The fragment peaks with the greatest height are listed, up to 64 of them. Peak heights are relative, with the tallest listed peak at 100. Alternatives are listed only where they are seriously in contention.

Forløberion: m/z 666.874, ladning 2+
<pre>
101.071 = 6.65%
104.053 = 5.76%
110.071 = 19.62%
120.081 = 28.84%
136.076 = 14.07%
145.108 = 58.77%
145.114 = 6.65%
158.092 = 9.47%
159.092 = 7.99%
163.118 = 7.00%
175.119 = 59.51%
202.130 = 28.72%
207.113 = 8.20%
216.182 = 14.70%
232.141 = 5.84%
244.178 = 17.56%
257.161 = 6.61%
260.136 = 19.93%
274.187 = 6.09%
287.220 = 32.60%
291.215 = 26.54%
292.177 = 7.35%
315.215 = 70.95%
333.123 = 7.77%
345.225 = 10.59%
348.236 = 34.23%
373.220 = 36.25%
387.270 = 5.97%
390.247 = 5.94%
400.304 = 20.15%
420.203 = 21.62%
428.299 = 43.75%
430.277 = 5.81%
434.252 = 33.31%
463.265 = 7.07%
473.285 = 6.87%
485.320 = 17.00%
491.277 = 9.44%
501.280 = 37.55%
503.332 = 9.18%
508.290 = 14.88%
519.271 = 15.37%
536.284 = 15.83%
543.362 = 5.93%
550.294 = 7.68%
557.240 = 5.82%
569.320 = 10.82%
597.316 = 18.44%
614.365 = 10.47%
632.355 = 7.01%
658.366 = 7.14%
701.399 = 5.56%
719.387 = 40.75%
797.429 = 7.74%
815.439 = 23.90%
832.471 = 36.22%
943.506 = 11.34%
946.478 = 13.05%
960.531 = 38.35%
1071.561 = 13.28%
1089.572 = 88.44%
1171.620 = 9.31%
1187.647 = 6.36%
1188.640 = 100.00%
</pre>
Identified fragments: {"175.119": "y1", "274.187": "y2", "387.270": "y3", "632.355": "y5", "719.387": "y6", "832.471": "y7", "960.531": "y8", "1089.572": "y9", "244.178": "b1", "373.220": "b2", "501.280": "b3", "614.365": "b4", "701.399": "b5", "815.439": "b6", "946.478": "b7", "158.092": "y1-NH3", "257.161": "y2-NH3", "943.506": "y8-NH3", "1071.561": "y9-H2O", "536.284": "y9-H2O 2+", "797.429": "b6-H2O", "216.182": "a1", "345.225": "a2", "473.285": "a3", "658.366": "parent-NH3 2+", "333.123": "internal SNM", "101.071": "immonium Q", "104.053": "immonium M", "145.108": "cleaved tag"}
First choice: (+144.10)-VEQLSNMIVR
Confidence in the match: high
Mods: an iTRAQ 4-plex tag on the N-terminus
Explained intensity: 47%
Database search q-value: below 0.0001
Protein: Transforming growth factor beta-1 proprotein (Tgfb1, P04202)
Position in protein: 376-385
Order not fixed by the main ion series: none

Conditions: Species of origin: Mus musculus. The protease used was trypsin. Instrument: Q Exactive.